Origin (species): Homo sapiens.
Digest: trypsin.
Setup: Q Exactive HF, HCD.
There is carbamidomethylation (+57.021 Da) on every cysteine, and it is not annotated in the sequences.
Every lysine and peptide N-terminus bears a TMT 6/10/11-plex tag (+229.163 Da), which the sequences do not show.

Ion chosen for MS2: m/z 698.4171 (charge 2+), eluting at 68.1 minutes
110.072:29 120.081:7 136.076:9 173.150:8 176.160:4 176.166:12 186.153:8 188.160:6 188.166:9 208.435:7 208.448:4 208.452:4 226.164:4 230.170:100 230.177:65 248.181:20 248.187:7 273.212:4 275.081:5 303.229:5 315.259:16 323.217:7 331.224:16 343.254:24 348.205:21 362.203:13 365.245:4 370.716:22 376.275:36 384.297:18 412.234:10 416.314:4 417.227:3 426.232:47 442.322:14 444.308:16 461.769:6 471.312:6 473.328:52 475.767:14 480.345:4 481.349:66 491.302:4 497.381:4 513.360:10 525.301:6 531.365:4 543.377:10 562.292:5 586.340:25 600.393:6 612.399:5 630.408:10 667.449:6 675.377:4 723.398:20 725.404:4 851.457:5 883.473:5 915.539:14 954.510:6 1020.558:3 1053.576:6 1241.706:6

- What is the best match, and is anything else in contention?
  1) IVASASFDK, very high

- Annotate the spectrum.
  120.081 → immonium F
230.170 → tag ion
315.259 → a1
343.254 → b1
376.275 → y1
442.322 → b2
491.302 → y2
513.360 → b3
600.393 → b4
725.404 → y4
883.473 → y6
954.510 → y7
1020.558 → b8
1053.576 → y8

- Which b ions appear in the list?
  b1, b2, b3, b4 and b8.

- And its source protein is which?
  Notchless protein homolog 1 (NLE1, Q9NVX2), residues 386 to 394.